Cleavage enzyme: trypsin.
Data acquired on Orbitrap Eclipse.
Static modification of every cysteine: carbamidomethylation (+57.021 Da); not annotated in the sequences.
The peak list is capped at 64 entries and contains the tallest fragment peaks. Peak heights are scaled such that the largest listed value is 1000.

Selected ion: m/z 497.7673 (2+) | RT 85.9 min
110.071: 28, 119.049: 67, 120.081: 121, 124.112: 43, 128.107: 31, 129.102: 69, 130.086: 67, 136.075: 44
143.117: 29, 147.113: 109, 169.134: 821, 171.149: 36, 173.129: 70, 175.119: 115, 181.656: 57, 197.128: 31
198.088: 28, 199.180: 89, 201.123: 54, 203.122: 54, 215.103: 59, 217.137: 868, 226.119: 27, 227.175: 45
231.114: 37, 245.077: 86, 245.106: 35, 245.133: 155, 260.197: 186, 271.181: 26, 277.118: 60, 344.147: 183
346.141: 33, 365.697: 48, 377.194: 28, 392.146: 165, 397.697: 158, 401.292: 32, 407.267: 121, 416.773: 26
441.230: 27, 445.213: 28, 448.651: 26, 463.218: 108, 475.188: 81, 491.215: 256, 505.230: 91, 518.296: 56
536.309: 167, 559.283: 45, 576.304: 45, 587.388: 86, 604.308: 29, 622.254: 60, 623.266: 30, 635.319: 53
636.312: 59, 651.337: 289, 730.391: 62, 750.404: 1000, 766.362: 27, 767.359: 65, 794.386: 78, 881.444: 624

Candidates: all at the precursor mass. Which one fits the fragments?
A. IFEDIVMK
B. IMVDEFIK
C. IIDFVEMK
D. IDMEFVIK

IMVDEFIK, labeled B.

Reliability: firm, 99%
Peak labels: 120.081 = imm. F | 129.102 = y(1)-H2O | 130.086 = y(1)-NH3 | 147.113 = y(1) | 215.103 = internal-VD | 217.137 = a(2) | 245.077 = internal-DE | 245.133 = b(2) | 260.197 = y(2) | 277.118 = internal-EF | 344.147 = internal-VDE | 346.141 = internal-MVD | 392.146 = internal-DEF | 407.267 = y(3) | 441.230 = y(7)(2+) | 475.188 = internal-MVDE | 491.215 = internal-VDEF | 505.230 = internal-DEFI | 518.296 = y(4)-H2O | 536.309 = y(4) | 651.337 = y(5) | 750.404 = y(6) | 881.444 = y(7)